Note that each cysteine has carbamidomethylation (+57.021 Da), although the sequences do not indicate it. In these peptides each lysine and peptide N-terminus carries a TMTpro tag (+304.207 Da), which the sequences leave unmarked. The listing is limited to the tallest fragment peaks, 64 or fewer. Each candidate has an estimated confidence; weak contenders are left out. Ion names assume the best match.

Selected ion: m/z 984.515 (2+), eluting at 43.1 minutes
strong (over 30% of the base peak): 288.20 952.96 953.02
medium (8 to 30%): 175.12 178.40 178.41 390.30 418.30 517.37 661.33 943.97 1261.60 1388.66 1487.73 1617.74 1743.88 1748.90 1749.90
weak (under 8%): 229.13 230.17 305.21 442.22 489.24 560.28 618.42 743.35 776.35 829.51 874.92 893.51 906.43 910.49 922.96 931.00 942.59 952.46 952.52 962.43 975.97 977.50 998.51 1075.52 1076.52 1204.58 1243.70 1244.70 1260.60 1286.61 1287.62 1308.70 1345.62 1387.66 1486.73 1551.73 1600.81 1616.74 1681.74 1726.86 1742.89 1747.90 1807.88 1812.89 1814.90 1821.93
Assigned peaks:
- y_1, 175.12
- y_4, 489.24
- y_5, 560.28
- y_6, 661.33
- y_7, 776.35
- y_8, 962.43
- y_9, 1075.52
- b_1, 418.30
- b_2, 517.37
- b_3, 618.42
- b_5, 893.51
- y_11-CH4SO, 1286.61
- y_12-CH4SO, 1387.66
- y_13-CH4SO, 1486.73
- b_5-CH4SO, 829.51
- b_6-CH4SO, 942.59
- b_8-CH4SO, 1243.70
- a_1, 390.30
- parent-CH4SO++, 952.52
- whole tag, 305.21
Interpretation: LVTM[Oxidation]QIWDTAGQER [99%]
Share of listed intensity explained: 23%
Cleavages seen: 10 of 13
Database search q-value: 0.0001
Protein match: Ras-related protein Rab-7a (RAB7A, P51149)
Location: 56-69
Protein's organism: Homo sapiens
Neutral mass: 1967.015 Da
Residues the ladder does not order: M4-Q5, G11-E13

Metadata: Source organism: Homo sapiens. Digestion was done with trypsin. Instrument and fragmentation method: Orbitrap Fusion Lumos, HCD.